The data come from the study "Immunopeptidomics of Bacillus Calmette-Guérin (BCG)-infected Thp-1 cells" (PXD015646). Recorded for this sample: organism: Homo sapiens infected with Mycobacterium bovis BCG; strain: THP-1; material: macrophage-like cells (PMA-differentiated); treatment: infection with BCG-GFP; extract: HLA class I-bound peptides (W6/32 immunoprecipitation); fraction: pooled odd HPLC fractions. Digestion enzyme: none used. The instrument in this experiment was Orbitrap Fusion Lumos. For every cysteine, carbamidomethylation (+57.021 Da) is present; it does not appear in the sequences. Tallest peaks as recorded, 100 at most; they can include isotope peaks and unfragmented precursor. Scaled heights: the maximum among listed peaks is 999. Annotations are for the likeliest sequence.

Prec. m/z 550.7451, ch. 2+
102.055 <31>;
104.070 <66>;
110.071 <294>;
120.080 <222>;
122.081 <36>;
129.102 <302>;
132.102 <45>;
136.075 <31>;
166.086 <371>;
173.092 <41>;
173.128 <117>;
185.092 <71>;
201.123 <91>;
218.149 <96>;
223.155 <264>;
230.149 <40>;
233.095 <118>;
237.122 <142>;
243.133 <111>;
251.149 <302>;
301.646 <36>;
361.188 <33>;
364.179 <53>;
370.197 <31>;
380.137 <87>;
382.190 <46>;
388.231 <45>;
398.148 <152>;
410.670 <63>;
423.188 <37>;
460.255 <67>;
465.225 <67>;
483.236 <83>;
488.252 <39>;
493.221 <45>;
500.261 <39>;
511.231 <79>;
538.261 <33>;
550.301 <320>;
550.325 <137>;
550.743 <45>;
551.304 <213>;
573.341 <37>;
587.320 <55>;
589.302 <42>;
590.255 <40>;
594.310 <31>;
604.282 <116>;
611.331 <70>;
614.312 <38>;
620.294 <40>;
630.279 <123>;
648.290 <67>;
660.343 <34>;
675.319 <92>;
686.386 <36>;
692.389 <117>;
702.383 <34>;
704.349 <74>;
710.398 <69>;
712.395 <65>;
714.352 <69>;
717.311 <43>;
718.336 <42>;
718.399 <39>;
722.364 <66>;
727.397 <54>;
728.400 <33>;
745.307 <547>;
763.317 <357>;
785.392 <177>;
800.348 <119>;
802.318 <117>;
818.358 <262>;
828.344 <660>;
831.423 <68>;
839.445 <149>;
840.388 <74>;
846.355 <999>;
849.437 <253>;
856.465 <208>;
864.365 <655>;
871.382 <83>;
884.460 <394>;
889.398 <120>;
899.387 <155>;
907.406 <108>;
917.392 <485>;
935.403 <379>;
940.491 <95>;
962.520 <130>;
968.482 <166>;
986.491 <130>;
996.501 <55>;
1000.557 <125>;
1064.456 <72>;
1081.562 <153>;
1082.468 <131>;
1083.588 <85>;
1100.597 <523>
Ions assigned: 102.055 is a1+, 110.071 is H immonium, 120.080 is F immonium, 166.086 is y1+, 233.095 is a2+, 237.122 is y2+, 380.137 is b3-H2O+, 382.190 is internal-MHL, 398.148 is b3+, 483.236 is a4+, 493.221 is b4-H2O+, 511.231 is b4+, 550.743 is parent++, 590.255 is y5+, 620.294 is a5+, 630.279 is b5-H2O+, 648.290 is b5+, 745.307 is b6-H2O+, 763.317 is b6+, 846.355 is b7-H2O+, 864.365 is b7+, 907.406 is a8+, 917.392 is b8-H2O+, 935.403 is b8+
Putative peptide: EMHLHDTAF
Chance of being right: 99%
Lower-ranked matches: -
Formula: C48H69N13O15S | Bond coverage: 6 of 8 | From protein: Choline/ethanolaminephosphotransferase 1 (CEPT1, Q9Y6K0) | Protein positions: 343-351 | Neutral mass: 1099.476 Da | Residues the ladder does not order: E1-H3